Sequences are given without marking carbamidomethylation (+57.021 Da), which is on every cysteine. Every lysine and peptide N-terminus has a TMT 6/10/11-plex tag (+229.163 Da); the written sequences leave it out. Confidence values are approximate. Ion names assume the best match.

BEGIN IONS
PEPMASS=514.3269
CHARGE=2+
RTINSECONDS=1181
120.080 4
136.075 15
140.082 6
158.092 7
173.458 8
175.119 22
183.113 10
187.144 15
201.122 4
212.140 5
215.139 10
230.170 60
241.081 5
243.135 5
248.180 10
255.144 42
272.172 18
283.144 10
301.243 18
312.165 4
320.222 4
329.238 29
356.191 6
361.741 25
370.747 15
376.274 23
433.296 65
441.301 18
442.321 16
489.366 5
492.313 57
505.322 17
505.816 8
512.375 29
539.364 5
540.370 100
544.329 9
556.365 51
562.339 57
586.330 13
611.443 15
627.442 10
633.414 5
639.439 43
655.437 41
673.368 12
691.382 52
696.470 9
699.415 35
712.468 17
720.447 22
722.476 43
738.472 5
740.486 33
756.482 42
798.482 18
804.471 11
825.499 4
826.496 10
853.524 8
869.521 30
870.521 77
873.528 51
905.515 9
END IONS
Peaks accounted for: y1 +R 175.119; y2 +P 272.172; y5 +NVT 586.330; y6 +I 699.415; b1 +V 329.238; b2 +I 442.321; b3 +N 556.365; b4 +V 655.437; b5 +T 756.482; y1-NH3 158.092; y2-NH3 255.144; y3-NH3 356.191; b5-H2O 738.472; a1 301.243; a4 627.442; precursor-H2O++ 505.322; precursor-NH3++ 505.816; tag ion 230.170
Candidate sequences:
* VINVTPR (high, 99%)
Mods: only the fixed ones
Precursor mass error: +0.4 ppm
Explained intensity: 31%
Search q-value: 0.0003
Observed mass: 1026.639 Da
Residues whose order the peaks leave open: none

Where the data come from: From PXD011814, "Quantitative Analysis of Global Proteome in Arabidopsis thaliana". The sample was prepared from Arabidopsis thaliana. Sample conditions: material: seedling. For digestion, trypsin was used. MS/MS on Q Exactive, fragmentation by HCD.